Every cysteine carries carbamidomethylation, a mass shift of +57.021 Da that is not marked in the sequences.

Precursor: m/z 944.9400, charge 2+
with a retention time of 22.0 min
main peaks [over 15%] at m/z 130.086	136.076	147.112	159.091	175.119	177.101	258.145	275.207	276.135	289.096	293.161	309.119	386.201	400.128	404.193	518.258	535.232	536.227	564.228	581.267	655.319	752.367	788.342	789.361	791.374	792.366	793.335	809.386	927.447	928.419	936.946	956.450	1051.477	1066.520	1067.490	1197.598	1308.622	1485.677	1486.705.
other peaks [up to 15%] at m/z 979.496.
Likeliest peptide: AGFQCQIQFGPHNEQK
How sure: almost certain, 99%
Modifications: only the fixed ones; Molecular formula: C82H121N25O25S; Protein: Talin-1 (TLN1, Q9Y490); Position in protein: 239-254; Species: Homo sapiens; Measured neutral mass: 1887.865 Da
Ions assigned: 956.450 y8; 276.135 b3; 809.386 y7; 752.367 y6; 518.258 y4; 289.096 int(QC); 1067.490 y9-17; 1197.598 y10; 564.228 b5; 1485.677 b13; 147.112 y1; 1308.622 y11-17; 788.342 b7-17; 1066.520 y9-18; 404.193 b4; 792.366 y7-17; 791.374 y7-18; 655.319 y5; 258.145 y2-17; 130.086 y1-17; 536.227 a5; 386.201 y3-18

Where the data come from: Sample species: Homo sapiens. Conditions of this sample: material: lung tissue; clinical group: adjacent non-tumor lung; method: label-free LC-MS/MS, Q Exactive, basic reversed-phase fractionation; fraction: bRPLC fraction 07. Fragmentation was carried out by HCD.